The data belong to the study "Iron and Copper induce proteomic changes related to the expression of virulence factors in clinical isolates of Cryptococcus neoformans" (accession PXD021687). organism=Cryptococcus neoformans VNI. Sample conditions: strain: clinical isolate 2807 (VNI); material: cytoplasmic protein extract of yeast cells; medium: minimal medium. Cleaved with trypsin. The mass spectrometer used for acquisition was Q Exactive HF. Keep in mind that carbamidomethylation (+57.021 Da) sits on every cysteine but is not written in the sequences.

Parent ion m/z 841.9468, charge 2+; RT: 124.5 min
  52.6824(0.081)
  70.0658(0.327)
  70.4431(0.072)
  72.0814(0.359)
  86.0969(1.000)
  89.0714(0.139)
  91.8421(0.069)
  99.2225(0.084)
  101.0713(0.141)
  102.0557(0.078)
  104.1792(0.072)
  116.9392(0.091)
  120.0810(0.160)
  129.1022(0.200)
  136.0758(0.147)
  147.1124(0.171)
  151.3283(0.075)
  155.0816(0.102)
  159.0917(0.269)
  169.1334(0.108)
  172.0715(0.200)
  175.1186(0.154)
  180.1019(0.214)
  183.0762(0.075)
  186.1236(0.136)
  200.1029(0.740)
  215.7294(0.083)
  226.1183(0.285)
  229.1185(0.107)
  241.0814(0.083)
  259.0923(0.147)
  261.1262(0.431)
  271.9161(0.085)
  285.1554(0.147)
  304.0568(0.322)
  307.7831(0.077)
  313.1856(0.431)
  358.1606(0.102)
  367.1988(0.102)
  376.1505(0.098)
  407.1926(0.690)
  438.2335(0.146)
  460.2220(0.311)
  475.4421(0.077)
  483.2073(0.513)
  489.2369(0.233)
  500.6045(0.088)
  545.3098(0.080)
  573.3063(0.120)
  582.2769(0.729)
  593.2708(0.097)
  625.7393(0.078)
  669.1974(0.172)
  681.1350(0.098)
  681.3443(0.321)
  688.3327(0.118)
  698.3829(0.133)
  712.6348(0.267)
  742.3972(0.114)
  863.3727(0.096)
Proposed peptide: AQLM[Oxidation]LDPTVLFAGYK [0.99]
Elemental formula: C78H123N17O22S | Calculated monoisotopic mass: 1681.8749 Da | Precursor mass error: +2.4 ppm | Intensity explained: 43% | From protein: DNA-directed RNA polymerase II subunit RPB11 (CNAG_03730, J9VIJ3)
Fragment ions:
m/z 86.0969: imm(L/I)
m/z 200.1029: b2
m/z 313.1856: b3
m/z 72.0814: imm(V)
m/z 70.0658: imm(P)
m/z 460.2220: b4
m/z 489.2369: internal LM[Oxidation]LD
m/z 129.1022: y1-18
m/z 147.1124: y1
m/z 120.0810: imm(F)
m/z 136.0758: imm(Y)
m/z 438.2335: y4
m/z 101.0713: imm(Q)
m/z 698.3829: y6
m/z 573.3063: b5
m/z 688.3327: b6
m/z 742.3972: y13^2
m/z 367.1988: y3
m/z 376.1505: internal M[Oxidation]LD
m/z 545.3098: a5
m/z 183.0762: b2-17